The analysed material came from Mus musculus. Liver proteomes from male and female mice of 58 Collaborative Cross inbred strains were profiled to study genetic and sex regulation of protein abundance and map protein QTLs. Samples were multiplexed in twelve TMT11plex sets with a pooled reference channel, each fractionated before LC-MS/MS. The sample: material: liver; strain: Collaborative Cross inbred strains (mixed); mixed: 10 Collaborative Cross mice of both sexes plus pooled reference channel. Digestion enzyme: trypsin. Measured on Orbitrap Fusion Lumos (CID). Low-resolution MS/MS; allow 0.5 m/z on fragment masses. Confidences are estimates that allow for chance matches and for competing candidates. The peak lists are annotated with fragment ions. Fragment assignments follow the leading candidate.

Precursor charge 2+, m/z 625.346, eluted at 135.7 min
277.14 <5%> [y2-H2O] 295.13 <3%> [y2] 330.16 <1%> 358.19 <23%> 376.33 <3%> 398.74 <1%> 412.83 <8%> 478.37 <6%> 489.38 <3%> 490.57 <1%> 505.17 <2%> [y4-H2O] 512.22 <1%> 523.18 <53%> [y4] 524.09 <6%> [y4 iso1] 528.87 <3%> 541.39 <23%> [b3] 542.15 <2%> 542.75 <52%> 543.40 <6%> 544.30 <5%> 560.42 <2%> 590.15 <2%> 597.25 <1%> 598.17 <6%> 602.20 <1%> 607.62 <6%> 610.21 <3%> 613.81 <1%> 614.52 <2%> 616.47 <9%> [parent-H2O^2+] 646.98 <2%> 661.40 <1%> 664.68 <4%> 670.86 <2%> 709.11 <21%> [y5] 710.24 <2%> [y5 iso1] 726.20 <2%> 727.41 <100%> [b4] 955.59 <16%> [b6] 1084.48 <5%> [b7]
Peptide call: [TMT6plex]-VLVWPMEF
Chance of being right: 99%
Monoisotopic mass: 1248.6780 Da
Explained intensity: 62%
Cleavages seen: 4 of 7
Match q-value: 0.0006
Precursor neutral mass: 1248.677 Da
Peptide ends: one end was not made by the enzyme
Order not shown by the fragments: V1-V3, P5-M6